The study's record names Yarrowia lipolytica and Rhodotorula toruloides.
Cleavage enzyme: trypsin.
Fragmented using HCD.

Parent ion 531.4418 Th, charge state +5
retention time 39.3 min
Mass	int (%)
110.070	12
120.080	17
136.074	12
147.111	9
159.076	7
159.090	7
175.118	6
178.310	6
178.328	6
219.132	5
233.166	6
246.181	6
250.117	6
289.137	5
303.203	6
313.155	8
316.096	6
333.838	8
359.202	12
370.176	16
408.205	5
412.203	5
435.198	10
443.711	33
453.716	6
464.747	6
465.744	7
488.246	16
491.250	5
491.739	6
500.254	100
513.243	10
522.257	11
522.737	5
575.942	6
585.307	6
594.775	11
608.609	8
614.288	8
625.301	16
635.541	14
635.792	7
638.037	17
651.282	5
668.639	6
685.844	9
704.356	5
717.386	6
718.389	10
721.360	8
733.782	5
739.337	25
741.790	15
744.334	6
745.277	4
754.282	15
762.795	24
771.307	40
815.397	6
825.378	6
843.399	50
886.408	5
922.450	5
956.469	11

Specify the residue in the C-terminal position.
Arginine, symbol R.

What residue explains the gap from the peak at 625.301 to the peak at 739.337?
The match is asparagine (N): gap 114.036, residue mass 114.043.

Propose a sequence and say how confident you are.
NYRESYDM[+15.9949]HASNGILFNHESPR
Match probability: 99%

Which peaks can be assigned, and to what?
110.070 → immonium H
120.080 → immonium F
136.074 → immonium Y
159.076 → internal AS
175.118 → y1
250.117 → a2
313.155 → y5 2+
333.838 → y8 3+
359.202 → y3
370.176 → y6 2+
435.198 → y7-NH3 2+
443.711 → y7 2+
488.246 → y4
491.250 → y8-H2O 2+
491.739 → y8-NH3 2+
500.254 → y8 2+
575.942 → y15 3+
585.307 → y10 2+
614.288 → y16 3+
625.301 → y5
668.639 → y17 3+
685.844 → y12 2+
721.360 → y13 2+
733.782 → b12-H2O 2+
739.337 → y6
762.795 → b13-NH3 2+
771.307 → b13 2+
886.408 → y7